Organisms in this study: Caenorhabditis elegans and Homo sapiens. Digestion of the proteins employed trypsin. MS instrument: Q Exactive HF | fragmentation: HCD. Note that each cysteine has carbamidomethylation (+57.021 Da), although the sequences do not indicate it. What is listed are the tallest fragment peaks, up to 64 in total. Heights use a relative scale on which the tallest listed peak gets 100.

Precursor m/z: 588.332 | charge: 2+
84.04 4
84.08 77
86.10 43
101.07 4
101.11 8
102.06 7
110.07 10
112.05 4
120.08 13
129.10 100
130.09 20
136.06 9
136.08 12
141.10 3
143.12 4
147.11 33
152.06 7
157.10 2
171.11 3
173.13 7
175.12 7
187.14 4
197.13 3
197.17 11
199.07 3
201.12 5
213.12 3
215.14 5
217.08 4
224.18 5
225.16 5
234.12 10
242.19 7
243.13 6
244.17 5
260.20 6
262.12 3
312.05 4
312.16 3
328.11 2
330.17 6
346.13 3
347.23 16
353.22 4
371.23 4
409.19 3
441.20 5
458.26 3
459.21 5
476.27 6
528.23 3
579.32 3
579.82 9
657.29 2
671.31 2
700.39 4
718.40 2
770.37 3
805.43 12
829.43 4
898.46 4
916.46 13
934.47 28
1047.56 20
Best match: KLESELESIK [almost certain]
Mods: none; Formula: C51H90N12O19; Calculated mass: 1174.6445 Da; Bond coverage: 8 of 9; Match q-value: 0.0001; Stretches of unproven order: E5-L6
Peak annotations: imm(E-H2O) 84.04, imm(K-NH3) 84.08, imm(L/I) 86.10, a1+ 101.11, imm(E) 102.06, y1-H2O+ 129.10, y1-NH3+ 130.09, y1+ 147.11, internal SI-CO 173.13, internal SI 201.12, internal LE-CO 215.14, b2-H2O+ 224.18, b2-NH3+ 225.16, b2+ 242.19, internal LE 243.13, y2+ 260.20, internal LES-H2O 312.16, internal ESE-H2O 328.11, internal LES 330.17, internal ESE 346.13, y3+ 347.23, b3-H2O+ 353.22, b3+ 371.23, b4+ 458.26, internal LESE 459.21, y4+ 476.27, precursor-H2O++ 579.32, precursor-NH3++ 579.82, b6+ 700.39, y6+ 718.40, y7+ 805.43, b7+ 829.43, b8-H2O+ 898.46, b8+ 916.46, y8+ 934.47, y9+ 1047.56